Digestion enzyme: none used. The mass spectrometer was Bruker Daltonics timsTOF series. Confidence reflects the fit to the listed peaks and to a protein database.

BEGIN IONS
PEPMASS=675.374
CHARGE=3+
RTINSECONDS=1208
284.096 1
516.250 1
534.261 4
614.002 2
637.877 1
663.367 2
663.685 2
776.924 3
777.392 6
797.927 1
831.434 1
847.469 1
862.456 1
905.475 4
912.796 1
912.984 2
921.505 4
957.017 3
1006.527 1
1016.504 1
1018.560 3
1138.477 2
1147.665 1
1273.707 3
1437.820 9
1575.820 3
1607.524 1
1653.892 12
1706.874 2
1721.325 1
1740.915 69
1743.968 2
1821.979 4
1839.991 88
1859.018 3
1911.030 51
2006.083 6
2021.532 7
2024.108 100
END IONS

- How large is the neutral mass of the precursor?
  2023.100 Da; that is (m/z − 1.00728) times 3.

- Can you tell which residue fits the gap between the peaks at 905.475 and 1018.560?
  With a residue mass of 113.084, leucine or isoleucine (L/I) matches the gap of 113.085.

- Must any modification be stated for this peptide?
  No, there is none to report.

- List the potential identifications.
  - LAVSTDYKKLKKDRPDF | 99%

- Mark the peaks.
  516.250  y4-H2O+
534.261  y4+
614.002  y15+++
637.877  y10++
776.924  y12++
777.392  y6+
862.456  y14-NH3++
905.475  y7+
921.505  b16-NH3++
1006.527  b9+
1018.560  y8+
1437.820  y11+
1653.892  y13+
1740.915  y14+
1743.968  b15+
1821.979  y15-H2O+
1839.991  y15+
1859.018  b16+
1911.030  y16+
2024.108  precursor+